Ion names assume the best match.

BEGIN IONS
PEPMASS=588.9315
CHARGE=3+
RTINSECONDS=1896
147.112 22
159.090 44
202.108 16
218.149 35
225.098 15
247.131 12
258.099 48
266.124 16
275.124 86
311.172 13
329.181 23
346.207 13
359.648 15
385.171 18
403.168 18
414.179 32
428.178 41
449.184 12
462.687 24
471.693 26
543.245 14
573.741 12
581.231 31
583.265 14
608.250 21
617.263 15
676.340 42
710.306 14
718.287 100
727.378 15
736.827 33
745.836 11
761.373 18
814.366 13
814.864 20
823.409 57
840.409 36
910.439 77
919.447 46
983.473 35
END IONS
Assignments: y1 at 147.112, y2 at 218.149, y3 at 346.207, y6 at 676.340, y7 at 823.409, y8 at 910.439, y13++ at 745.836, y14++ at 814.366, y14+++ at 543.245, b2 at 275.124, b6 at 718.287, b6++ at 359.648, b7++ at 428.178, b8++ at 471.693, b10++ at 573.741, y3-NH3 at 329.181, y13-H2O++ at 736.827, b3-H2O at 385.171, b4-NH3++ at 258.099, b8-H2O++ at 462.687, b11-H2O++ at 608.250, a2 at 247.131, int(HS) at 225.098, int(HQ) at 266.124, imm W at 159.090, y14++ M+1 at 814.864
Assignment: HHQEADHSFGSWQAK [firm, 99%]
Monoisotopic mass: 1763.7764 Da
Matched intensity: 73%
Cleavages seen: 10 of 14
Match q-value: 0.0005
Observed mass: 1763.773 Da
Peptide ends: one end was not made by the enzyme
Stretches of unproven order: Q3-D6, S11-W12

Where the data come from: Biological source: Arabidopsis thaliana. Proteins were proteolysed with trypsin.